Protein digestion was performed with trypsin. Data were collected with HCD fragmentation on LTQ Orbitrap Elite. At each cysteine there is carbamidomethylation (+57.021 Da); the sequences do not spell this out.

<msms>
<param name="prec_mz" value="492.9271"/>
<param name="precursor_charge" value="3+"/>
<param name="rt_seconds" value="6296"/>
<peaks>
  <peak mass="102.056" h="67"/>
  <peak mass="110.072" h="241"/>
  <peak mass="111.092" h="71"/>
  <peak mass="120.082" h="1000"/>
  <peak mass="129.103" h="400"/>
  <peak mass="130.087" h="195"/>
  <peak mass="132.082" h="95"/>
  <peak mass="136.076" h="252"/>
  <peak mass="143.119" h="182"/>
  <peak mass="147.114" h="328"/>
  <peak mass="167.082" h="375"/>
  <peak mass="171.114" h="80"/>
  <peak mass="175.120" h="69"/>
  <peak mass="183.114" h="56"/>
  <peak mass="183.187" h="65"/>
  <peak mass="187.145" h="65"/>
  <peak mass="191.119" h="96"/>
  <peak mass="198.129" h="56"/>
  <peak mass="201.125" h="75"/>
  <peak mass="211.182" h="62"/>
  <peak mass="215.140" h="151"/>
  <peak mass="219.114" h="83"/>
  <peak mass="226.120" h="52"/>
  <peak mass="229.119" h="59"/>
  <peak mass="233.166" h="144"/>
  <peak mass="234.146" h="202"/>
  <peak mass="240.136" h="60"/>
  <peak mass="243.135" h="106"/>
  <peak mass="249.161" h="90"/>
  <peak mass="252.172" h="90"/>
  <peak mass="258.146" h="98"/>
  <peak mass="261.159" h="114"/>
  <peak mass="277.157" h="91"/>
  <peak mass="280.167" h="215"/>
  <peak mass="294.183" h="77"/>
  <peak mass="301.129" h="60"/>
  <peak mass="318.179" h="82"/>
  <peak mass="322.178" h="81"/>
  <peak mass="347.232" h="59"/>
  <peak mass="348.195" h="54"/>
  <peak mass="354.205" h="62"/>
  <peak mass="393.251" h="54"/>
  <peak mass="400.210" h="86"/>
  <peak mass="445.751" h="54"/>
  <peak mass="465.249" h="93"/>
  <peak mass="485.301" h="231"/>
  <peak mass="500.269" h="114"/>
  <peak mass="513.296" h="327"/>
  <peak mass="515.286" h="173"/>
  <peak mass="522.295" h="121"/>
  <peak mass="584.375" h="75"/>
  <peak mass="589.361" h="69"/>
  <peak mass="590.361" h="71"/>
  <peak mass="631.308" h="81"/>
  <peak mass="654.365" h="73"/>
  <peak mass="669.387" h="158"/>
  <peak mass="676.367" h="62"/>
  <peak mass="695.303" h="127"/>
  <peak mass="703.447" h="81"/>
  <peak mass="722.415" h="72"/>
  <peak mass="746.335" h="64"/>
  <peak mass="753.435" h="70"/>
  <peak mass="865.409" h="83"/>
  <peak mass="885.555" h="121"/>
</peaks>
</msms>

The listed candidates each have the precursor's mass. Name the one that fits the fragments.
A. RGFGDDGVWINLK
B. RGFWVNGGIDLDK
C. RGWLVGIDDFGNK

RGWLVGIDDFGNK, labeled C.

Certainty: 99%
What each peak is:
imm. F 120.082
y1-H2O+ 129.103
y1+ 147.114
b4+ 513.296
a4+ 485.301
y1-NH3+ 130.087
b6+ 669.387
y6+ 695.303
y2+ 261.159
y4+ 465.249
b3+ 400.210
y8+ 865.409
y3+ 318.179